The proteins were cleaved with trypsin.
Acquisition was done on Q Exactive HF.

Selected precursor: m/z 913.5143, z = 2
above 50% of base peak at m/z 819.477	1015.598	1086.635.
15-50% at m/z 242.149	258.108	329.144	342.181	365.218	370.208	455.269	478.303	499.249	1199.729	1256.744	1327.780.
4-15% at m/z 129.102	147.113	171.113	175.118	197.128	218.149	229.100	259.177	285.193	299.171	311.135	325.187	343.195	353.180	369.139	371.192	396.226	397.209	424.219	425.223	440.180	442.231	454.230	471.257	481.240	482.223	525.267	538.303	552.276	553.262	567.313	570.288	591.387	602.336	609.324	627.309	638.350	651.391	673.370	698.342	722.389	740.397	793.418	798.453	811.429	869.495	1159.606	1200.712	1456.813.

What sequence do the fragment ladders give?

The 2+ precursor ion, m/z 913.5143, has neutral mass 1825.014 Da.

y series, C-terminal end first, starting from the mass of water plus a proton (19.018):
y1 147.113: +128.095 = K
y2 218.149: +71.036 = A
y3 365.218: +147.069 = F
y4 478.303: +113.085 = L/I
y5 591.387: +113.084 = L/I
y7 819.477: +228.090 = a mass that would fit M + P, or N + N
y9 1015.598: +196.121 = a mass that would fit P + V
y10 1086.635: +71.037 = A
y11 1199.729: +113.094 = L/I
y12 1256.744: +57.015 = G
y13 1327.780: +71.036 = A
y14 1456.813: +129.033 = E
Final y -> MH+: 369.21 = residues not identified by this step

b-ion series, N-terminus onward, starting at 1.007 (a proton):
b 242.149: +241.142 = a mass that would fit L/I + Q
b 370.208: +128.059 = Q
b 499.249: +129.041 = E
b 570.288: +71.039 = A
b 627.309: +57.021 = G
b 740.397: +113.088 = L/I
b 811.429: +71.032 = A

These steps get as far as <241.142>QEAGLA<196.121><228.090>LLFAK, leaving the gaps open. Each L may be isoleucine.

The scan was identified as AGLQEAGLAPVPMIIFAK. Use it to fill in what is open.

241.142 = AGL (calculated 241.143)
196.121 = PV (calculated 196.121)
228.090 = PM (calculated 228.093)
Total: 1825.017 Da calculated, 1825.014 Da from the precursor.

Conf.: secure
Ions assigned: y1-H2O 129.10 | y1 147.11 | internal GL 171.11 | internal PV 197.13 | y2 218.15 | internal PM 229.10 | b3 242.15 | internal QE 258.11 | internal GLQ 299.17 | internal QEA-H2O 311.14 | internal QEA 329.14 | internal PMI 342.18 | b4-NH3 353.18 | y3 365.22 | b4 370.21 | internal LQE 371.19 | internal PVPM 425.22 | internal LQEA 442.23 | internal PMII 455.27 | a5 471.26 | y4 478.30 | b5-H2O 481.24 | b5-NH3 482.22 | b5 499.25 | internal PVPMI 538.30 | b6-H2O 552.28 | b6-NH3 553.26 | b6 570.29 | y5 591.39 | internal PMIIF 602.34 | b7 627.31 | internal PVPMII 651.39 | internal PMIIFA 673.37 | b8-H2O 722.39 | b8 740.40 | b9-H2O 793.42 | b9 811.43 | y7 819.48 | y9 1015.60 | y10 1086.64 | y11 1199.73 | y12 1256.74 | y13 1327.78 | y14 1456.81